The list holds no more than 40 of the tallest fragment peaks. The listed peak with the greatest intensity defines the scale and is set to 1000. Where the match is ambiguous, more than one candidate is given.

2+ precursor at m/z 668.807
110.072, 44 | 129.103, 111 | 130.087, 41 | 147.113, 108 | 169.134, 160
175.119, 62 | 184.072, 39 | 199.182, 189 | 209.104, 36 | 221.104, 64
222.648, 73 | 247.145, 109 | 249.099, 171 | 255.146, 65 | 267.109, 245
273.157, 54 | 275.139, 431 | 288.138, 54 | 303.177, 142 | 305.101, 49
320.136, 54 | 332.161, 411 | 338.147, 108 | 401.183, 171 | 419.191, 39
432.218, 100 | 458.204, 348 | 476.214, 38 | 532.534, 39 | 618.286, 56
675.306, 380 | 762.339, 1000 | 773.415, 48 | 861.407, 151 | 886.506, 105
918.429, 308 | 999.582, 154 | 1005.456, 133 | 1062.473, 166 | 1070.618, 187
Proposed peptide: (+27.99)-FVGSGVSGGEEGAR, 85%
PTMs: formylation on the N-terminus | Intensity explained: 65% | Bonds covered: 10 of 13 | From protein: 6-phosphogluconate dehydrogenase, decarboxylating (SMACR_02832, A0A8S9A005) | Protein's organism: Sordaria macrospora | Measured neutral mass: 1335.599 Da
Peak labels:
y8	762.339
b2	275.139
b3	332.161
y7	675.306
b5-H2O	458.204
y10	918.429
b4-H2O	401.183
y12	1062.473
y9	861.407
y3	303.177
y11	1005.456
a2	247.145
y4	432.218
y1	175.119
y6	618.286
b4	419.191
b5	476.214

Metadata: The sample originates from Sordaria macrospora. Recorded for this sample: genotype: wild type; medium: SWG medium. The digesting enzyme was trypsin. Acquisition details: instrument Q Exactive HF, fragmentation HCD.